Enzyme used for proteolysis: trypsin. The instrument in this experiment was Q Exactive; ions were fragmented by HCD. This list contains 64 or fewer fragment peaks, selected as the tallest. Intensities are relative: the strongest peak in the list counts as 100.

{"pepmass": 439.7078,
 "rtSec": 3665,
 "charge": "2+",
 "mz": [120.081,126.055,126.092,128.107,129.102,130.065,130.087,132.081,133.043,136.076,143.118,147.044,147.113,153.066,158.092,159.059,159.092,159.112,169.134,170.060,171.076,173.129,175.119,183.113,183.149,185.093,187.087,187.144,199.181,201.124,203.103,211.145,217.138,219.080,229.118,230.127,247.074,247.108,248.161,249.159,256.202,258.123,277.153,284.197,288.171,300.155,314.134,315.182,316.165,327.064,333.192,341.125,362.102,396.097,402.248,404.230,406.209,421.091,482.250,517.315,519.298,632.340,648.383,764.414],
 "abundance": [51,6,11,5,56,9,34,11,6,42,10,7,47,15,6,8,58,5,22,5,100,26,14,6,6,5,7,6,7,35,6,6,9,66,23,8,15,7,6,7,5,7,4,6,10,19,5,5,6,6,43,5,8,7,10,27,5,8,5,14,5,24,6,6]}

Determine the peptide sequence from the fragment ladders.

The neutral mass of the precursor (m/z 439.7078, 2+) is 877.401 Da.

From a start of water plus a proton (19.018), the y ions read from the C-terminal end:
y1 147.113: +128.095 = K
y2 333.192: +186.079 = W
y3 404.230: +71.038 = A
y4 517.315: +113.085 = L/I
y5 632.340: +115.025 = D
Difference between MH+ and the last y ion: 246.07 = possibly D + M

b ions, from the N-terminus, starting at a proton (1.007):
b2 247.074: +246.067 = possibly D + M
b3 362.102: +115.028 = D

Putting the steps together: [246.067 Da]DLAWK. This is not a full sequence. I and L are not distinguished.

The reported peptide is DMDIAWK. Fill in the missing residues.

246.067: DM, 246.067 by calculation
Peptide mass: 877.400 Da (calculated).

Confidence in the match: almost certain
Fragment annotation: 129.102 = y1-H2O | 130.087 = y1-NH3 | 147.113 = y1 | 159.092 = imm. W | 219.080 = a2 | 247.074 = b2 | 300.155 = internal-DIA | 315.182 = y2-H2O | 316.165 = y2-NH3 | 333.192 = y2 | 362.102 = b3 | 404.230 = y3 | 517.315 = y4 | 632.340 = y5